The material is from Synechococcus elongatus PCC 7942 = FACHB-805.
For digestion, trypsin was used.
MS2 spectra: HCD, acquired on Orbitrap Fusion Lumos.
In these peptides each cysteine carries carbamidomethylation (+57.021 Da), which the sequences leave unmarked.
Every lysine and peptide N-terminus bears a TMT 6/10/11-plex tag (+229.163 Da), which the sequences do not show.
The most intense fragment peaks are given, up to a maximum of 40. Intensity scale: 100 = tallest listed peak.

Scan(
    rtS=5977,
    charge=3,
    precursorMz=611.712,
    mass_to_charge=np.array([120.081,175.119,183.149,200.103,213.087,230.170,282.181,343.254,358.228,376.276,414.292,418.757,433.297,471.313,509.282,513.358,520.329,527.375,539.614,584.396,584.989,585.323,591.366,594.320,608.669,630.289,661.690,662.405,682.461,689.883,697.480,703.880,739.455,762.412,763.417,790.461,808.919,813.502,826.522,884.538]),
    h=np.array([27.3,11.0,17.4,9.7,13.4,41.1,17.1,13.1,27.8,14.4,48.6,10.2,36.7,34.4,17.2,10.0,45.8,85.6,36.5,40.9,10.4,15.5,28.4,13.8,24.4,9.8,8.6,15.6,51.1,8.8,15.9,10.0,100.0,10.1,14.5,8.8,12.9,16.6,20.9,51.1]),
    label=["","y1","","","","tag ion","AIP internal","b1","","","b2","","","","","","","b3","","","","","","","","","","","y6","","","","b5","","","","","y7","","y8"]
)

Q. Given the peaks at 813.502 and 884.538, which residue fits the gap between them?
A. Observed 71.036, residue mass 71.037, matched to alanine (A).

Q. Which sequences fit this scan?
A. LAIPDPIAMPALLLR (0.99)

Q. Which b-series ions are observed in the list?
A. b1, b2, b3 and b5.

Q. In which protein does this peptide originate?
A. Nitrate import ATP-binding protein NrtC (nrtC, P38045), residues 398 to 412.

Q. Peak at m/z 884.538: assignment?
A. For m/z 884.538, the assignment is y8: the last 8 residues (AMPALLLR), charge 1+.